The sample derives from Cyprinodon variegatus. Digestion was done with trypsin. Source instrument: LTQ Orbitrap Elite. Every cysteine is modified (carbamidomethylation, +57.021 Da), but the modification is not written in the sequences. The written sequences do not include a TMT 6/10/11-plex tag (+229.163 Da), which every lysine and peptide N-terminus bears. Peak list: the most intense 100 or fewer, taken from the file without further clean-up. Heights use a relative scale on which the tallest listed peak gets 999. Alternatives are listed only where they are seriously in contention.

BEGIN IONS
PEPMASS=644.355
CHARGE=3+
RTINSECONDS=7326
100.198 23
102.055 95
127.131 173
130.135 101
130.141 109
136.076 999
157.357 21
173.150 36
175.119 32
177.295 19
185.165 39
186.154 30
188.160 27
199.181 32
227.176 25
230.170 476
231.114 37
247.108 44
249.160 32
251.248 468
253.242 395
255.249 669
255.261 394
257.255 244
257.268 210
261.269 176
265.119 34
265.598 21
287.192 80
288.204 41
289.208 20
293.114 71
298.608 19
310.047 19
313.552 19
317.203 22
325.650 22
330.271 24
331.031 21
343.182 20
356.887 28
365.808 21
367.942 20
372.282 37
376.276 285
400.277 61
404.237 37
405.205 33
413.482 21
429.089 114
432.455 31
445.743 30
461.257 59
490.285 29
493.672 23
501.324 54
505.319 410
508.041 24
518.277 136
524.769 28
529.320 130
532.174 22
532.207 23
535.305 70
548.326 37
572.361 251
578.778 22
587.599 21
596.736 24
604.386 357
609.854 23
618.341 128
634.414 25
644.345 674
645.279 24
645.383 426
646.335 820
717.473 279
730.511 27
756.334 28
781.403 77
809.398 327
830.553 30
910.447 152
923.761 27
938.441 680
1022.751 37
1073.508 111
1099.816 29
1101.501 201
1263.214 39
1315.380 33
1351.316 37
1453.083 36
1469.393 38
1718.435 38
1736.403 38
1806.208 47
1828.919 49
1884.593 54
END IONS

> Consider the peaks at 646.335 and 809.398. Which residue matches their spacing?
Peak-to-peak difference 163.063; matches tyrosine (Y), residue mass 163.063.

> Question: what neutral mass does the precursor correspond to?
1930.043 Da, the result of (m/z minus 1.00728) times 3.

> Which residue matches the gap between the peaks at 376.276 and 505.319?
That is a gap of 129.043, so it matches glutamate (E) (residue mass 129.043).

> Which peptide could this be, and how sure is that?
SSGGQYEYILVEK (prob. 99%)

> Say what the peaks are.
imm E (102.06) | tag reporter (127.13) | tag reporter (130.14) | tag reporter (130.14) | imm Y (136.08) | internal IL-28 (199.18) | internal IL (227.18) | cleaved tag (230.17) | internal YE-28 (265.12) | internal YE (293.11) | b1 (317.20) | y1 (376.28) | b2 (404.24) | b3 (461.26) | a4 (490.29) | y2 (505.32) | b4 (518.28) | y3 (604.39) | a5 (618.34) | b5 (646.34) | y4 (717.47) | a6 (781.40) | b6 (809.40) | y5 (830.55) | a7 (910.45) | b7 (938.44) | a8 (1073.51) | b8 (1101.50)

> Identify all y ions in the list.
y1, y2, y3, y4 and y5.